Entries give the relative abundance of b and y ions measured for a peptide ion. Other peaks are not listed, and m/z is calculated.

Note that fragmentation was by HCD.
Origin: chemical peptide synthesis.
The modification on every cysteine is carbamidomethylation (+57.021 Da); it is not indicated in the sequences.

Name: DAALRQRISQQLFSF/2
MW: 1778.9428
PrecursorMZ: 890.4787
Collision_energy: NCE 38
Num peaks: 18
166.0863 15 y(1)+
187.0713 24 b(2)+
253.1183 28 y(2)+
258.1085 34 b(3)+
371.1925 7 b(4)+
400.1867 5 y(3)+
406.2303 11 b(7)++
506.2883 6 b(9)++
527.2936 11 b(5)+
570.3176 9 b(10)++
634.3469 19 b(11)++
690.8890 11 b(12)++
764.4232 9 b(13)++
797.4467 5 y(13)++
807.9391 9 b(14)++
832.9652 100 y(14)++
1139.6279 4 b(10)+
1253.6637 10 y(10)+

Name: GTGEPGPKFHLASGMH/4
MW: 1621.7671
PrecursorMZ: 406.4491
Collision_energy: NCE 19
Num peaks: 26
156.0768 8 y(1)+
159.0764 19 b(2)+
344.1387 1 y(3)+
375.5272 1 y(10)+++
376.6790 1 y(7)++
394.5343 1 y(11)+++
398.2085 2 b(12)+++
426.8853 80 y(12)+++
427.2192 48 b(13)+++
431.1707 7 y(4)+
450.2133 1 y(8)++
469.8994 2 y(13)+++
488.9066 100 y(14)+++
489.9065 14 b(15)+++
502.2079 10 y(5)+
504.7485 1 b(10)++
522.5892 2 y(15)+++
561.2905 1 b(11)++
562.7871 3 y(10)++
591.2979 3 y(11)++
615.2919 3 y(6)+
639.8242 29 y(12)++
640.3251 18 b(13)++
668.8359 1 b(14)++
724.3624 2 b(8)+
899.4193 1 y(8)+

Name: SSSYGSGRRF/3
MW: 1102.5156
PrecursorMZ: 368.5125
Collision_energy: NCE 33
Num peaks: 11
166.0863 4 y(1)+
175.0713 25 b(2)+
268.1586 2 y(4)++
311.6746 2 y(5)++
322.1874 7 y(2)+
340.1854 41 y(6)++
421.7170 41 y(7)++
465.2330 100 y(8)++
508.7491 51 y(9)++
535.3099 2 y(4)+
679.3634 9 y(6)+

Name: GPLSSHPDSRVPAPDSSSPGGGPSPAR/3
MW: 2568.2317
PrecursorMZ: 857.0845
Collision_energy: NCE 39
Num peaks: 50
155.0815 63 b(2)+
172.1080 1 y(3)++
175.1190 22 y(1)+
246.1561 1 y(2)+
268.1656 14 b(3)+
343.2088 15 y(3)+
355.1976 6 b(4)+
396.1878 1 b(8)++
398.2090 13 y(9)++
430.2408 3 y(4)+
441.7250 2 y(10)++
442.2296 3 b(5)+
517.7543 10 b(10)++
527.2936 17 y(5)+
567.2885 7 b(11)++
579.2885 19 b(6)+
584.3151 7 y(6)+
615.8149 2 b(12)++
634.7969 5 y(14)++
641.3365 10 y(7)+
651.3335 2 b(13)++
698.3580 19 y(8)+
718.8419 2 y(16)++
757.3734 3 b(15)++
768.3761 3 y(17)++
791.3682 5 b(8)+
795.4108 53 y(9)+
844.4053 1 b(17)++
846.4266 2 y(18)++
882.4428 14 y(10)+
887.9214 1 b(18)++
889.9426 100 y(19)++
936.4478 8 b(19)++
947.4561 7 y(20)++
969.4749 9 y(11)+
993.4692 1 b(21)++
995.9825 63 y(21)++
1034.5013 5 b(10)+
1056.5068 52 y(12)+
1064.5120 10 y(22)++
1108.0280 9 y(23)++
1133.5698 2 b(11)+
1151.5439 17 y(24)++
1171.5338 7 y(13)+
1208.0861 5 y(25)++
1268.5865 19 y(14)+
1301.6597 2 b(13)+
1339.6237 3 y(15)+
1436.6764 33 y(16)+
1535.7449 5 y(17)+

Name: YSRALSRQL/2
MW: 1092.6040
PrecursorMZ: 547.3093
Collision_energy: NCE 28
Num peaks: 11
132.1019 8 y(1)+
251.1026 9 b(2)+
260.1605 16 y(2)+
407.2037 28 b(3)+
417.7327 100 b(7)++
422.2616 10 y(7)++
481.7620 46 b(8)++
503.2936 26 y(4)+
591.3250 18 b(5)+
616.3777 20 y(5)+
687.4148 39 y(6)+

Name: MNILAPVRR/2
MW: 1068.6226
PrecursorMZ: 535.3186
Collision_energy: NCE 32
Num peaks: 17
175.1190 44 y(1)+
246.0907 100 b(2)+
264.1743 7 y(4)++
299.6928 10 y(5)++
331.2201 1 y(2)+
356.2348 12 y(6)++
359.1747 48 b(3)+
412.7769 19 y(7)++
469.7983 23 y(8)++
472.2588 7 b(4)+
527.3412 43 y(4)+
543.2960 4 b(5)+
598.3784 35 y(5)+
711.4624 31 y(6)+
824.5465 8 y(7)+
895.5182 13 b(8)+
938.5894 2 y(8)+

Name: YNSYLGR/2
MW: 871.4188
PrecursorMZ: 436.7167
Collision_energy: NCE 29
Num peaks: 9
175.1190 10 y(1)+
232.1404 19 y(2)+
254.6475 1 y(4)++
278.1135 17 b(2)+
345.2245 39 y(3)+
365.1456 5 b(3)+
508.2878 23 y(4)+
595.3198 100 y(5)+
709.3628 54 y(6)+

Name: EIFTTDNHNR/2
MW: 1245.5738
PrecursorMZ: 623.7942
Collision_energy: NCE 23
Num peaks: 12
243.1339 27 b(2)+
289.1619 13 y(2)+
429.1967 16 y(7)++
491.2500 9 b(4)+
502.7309 100 y(8)++
540.2637 14 y(4)+
559.2729 11 y(9)++
655.2906 19 y(5)+
756.3383 32 y(6)+
857.3860 48 y(7)+
1004.4544 70 y(8)+
1072.4694 11 b(9)+

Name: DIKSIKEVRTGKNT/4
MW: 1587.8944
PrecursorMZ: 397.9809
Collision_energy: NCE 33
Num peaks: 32
120.0655 97 y(1)+
229.1183 25 b(2)+
234.1084 23 y(2)+
344.8647 5 y(9)+++
357.2133 37 b(3)+
357.2170 37 b(9)+++
362.2034 4 y(3)+
388.2247 56 y(7)++
409.9067 8 b(11)+++
411.5701 20 y(11)+++
419.2249 6 y(4)+
444.2453 77 b(4)+
452.6050 19 b(12)+++
452.7460 59 y(8)++
454.2684 100 y(12)+++
457.2713 23 b(8)++
490.6193 6 b(13)+++
516.7935 77 y(9)++
520.2725 5 y(5)+
535.3218 6 b(9)++
557.3293 49 b(5)+
573.3355 21 y(10)++
585.8457 16 b(10)++
614.3564 7 b(11)++
616.8515 48 y(11)++
676.3737 7 y(6)+
678.4039 16 b(12)++
680.8990 13 y(12)++
775.4421 16 y(7)+
904.4847 24 y(8)+
913.5353 8 b(8)+
1032.5796 13 y(9)+

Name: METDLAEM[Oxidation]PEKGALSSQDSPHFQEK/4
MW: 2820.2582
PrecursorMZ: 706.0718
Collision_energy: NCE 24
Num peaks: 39
147.1128 5 y(1)+
261.0904 53 b(2)+
276.1554 2 y(2)+
344.6743 1 y(5)++
362.1380 8 b(3)+
393.2007 3 y(6)++
404.2140 3 y(3)+
436.7167 5 y(7)++
477.1650 5 b(4)+
551.2824 3 y(4)+
553.6093 1 y(15)+++
590.2490 5 b(5)+
601.7755 2 y(10)++
628.9744 5 y(17)+++
645.2914 7 y(11)++
646.2809 1 b(11)++
661.2861 2 b(6)+
677.9862 6 y(18)+++
688.3413 4 y(5)+
701.8335 62 y(12)++
721.0004 14 y(19)+++
744.6794 36 y(20)+++
765.8628 4 y(14)++
766.8522 1 b(14)++
782.3741 17 y(21)+++
785.3940 7 y(6)+
790.3287 2 b(7)+
820.7164 16 y(22)+++
829.9103 2 y(15)++
854.3990 100 y(23)+++
872.4261 5 y(7)+
897.4132 18 y(24)+++
942.9579 9 y(17)++
987.4531 5 y(8)+
1016.4756 3 y(18)++
1080.9969 2 y(19)++
1116.5155 4 y(20)++
1202.5437 2 y(10)+
1289.5757 3 y(11)+

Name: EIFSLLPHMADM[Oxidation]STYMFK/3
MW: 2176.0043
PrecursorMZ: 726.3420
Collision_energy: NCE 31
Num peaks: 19
147.1128 24 y(1)+
243.1339 30 b(2)+
294.1812 29 y(2)+
425.2217 13 y(3)+
588.2850 4 y(4)+
689.2855 34 y(11)++
737.8118 100 y(12)++
776.3647 3 y(6)+
794.3538 19 y(13)++
795.3705 3 b(14)++
850.8959 9 y(14)++
894.4119 19 y(15)++
923.4001 8 y(7)+
967.9461 15 y(16)++
1038.4271 4 y(8)+
1109.4642 15 y(9)+
1240.5046 21 y(10)+
1377.5636 4 y(11)+
1474.6163 18 y(12)+

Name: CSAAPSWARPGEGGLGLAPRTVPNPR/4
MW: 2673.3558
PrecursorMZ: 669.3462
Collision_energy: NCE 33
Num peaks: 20
175.1190 5 y(1)+
248.0699 13 b(2)+
272.1717 2 y(2)+
319.1071 37 b(3)+
390.1442 7 b(4)+
468.7723 1 y(8)++
483.2674 1 y(4)+
582.3358 1 y(5)+
615.3465 2 y(18)+++
639.0255 4 y(19)+++
683.3835 1 y(6)+
701.0520 4 y(20)+++
702.9072 2 y(14)++
730.0626 8 y(21)+++
762.4136 100 y(22)+++
786.0926 23 y(23)+++
809.7717 31 y(24)+++
834.4016 1 b(17)++
838.7823 10 y(25)+++
844.4656 7 y(17)++

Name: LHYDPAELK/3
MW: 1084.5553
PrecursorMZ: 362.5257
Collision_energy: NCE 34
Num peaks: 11
147.1128 68 y(1)+
251.1503 100 b(2)+
260.1969 34 y(2)+
265.1239 9 b(4)++
279.1683 3 y(5)++
389.2395 10 y(3)+
414.2136 22 b(3)+
460.2766 19 y(4)+
529.2405 66 b(4)+
557.3293 5 y(5)+
626.2933 5 b(5)+

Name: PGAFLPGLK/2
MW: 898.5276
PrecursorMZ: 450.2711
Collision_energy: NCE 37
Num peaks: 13
147.1128 20 y(1)+
155.0815 41 b(2)+
226.1186 23 b(3)+
260.1969 11 y(2)+
317.2183 8 y(3)+
373.1870 13 b(4)+
414.2711 100 y(4)+
486.2711 5 b(5)+
527.3552 11 y(5)+
640.3453 2 b(7)+
674.4236 6 y(6)+
745.4607 4 y(7)+
802.4822 21 y(8)+